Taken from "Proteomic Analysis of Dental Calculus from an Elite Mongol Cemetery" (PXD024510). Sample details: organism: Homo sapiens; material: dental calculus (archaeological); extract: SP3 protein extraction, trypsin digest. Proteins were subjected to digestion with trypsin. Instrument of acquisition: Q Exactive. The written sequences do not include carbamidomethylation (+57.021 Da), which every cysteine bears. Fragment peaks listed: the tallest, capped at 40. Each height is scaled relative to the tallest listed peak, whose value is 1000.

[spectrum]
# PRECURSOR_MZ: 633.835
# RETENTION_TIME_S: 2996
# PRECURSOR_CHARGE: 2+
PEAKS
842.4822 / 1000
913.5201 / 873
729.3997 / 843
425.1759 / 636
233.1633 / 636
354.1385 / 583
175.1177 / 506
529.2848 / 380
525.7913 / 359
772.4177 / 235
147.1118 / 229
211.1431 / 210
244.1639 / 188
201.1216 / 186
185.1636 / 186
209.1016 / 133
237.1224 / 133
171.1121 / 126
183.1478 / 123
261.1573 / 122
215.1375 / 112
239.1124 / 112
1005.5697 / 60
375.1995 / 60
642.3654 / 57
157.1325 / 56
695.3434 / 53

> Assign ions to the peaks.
{"y1+": 175.12, "int(LP-CO)": 183.15, "int(LS)": 201.12, "int(HA)": 209.10, "int(LP)": 211.14, "int(TH)": 239.11, "b3+": 354.14, "b4+": 425.18, "y9++": 525.79, "y4+": 529.28, "y5+": 642.37, "y6+": 729.40, "y7+": 842.48, "y8+": 913.52}

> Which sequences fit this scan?
DTHALSLPAWR
Certainty: 99%

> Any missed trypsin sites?
No, none.

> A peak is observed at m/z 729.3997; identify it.
m/z 729.3997: y6+, the last 6 residues (SLPAWR), charge 1+.